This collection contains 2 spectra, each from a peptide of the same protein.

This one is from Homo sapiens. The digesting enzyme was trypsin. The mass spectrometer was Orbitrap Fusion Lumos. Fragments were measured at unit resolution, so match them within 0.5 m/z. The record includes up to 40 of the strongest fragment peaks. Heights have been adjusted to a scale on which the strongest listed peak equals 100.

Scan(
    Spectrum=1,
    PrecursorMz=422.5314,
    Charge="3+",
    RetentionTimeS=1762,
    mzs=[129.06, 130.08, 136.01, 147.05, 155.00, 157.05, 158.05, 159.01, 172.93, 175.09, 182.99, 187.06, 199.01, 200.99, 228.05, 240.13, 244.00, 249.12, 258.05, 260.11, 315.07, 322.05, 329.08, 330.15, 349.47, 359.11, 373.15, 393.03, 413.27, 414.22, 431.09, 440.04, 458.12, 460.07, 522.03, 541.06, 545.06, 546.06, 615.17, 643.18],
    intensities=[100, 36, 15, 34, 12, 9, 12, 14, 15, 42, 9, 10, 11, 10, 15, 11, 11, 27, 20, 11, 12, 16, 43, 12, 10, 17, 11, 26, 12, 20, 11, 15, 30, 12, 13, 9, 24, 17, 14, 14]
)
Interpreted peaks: y1 +R 175.09 | y2 +M[Oxidation] 322.05 | y3 +A 393.03 | y4 +E 522.03 | b2 +VK 228.05 | b4 +AD 414.22 | b6(2+) +QD 329.08 | y1-H2O 157.05
Best match: VKADQDSEAM[Oxidation]R [99%]

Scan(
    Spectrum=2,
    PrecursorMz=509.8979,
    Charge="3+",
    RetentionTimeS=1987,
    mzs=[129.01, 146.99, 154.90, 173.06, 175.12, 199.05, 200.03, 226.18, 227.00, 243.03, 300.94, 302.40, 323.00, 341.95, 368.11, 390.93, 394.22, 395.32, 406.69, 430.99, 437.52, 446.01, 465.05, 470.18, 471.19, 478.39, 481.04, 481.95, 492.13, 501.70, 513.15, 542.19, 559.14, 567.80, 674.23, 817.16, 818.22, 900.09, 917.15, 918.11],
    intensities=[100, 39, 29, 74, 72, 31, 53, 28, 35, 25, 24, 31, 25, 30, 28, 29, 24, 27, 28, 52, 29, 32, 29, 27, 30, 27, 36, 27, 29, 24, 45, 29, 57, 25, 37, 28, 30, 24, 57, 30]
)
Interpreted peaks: y1 +R 175.12 | y3 +QQ 430.99 | y4 +Q 559.14 | y5 +D 674.23 | y7 +NE 917.15 | b2 +GA 129.01 | b3 +A 200.03 | y4-NH3 542.19 | b5-NH3 368.11 | b6-NH3 465.05 | a4 243.03 | y7+i 918.11
Best match: GAAANPENEDQQQR [99%]

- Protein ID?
  Talin-2 (TLN2, Q9Y4G6).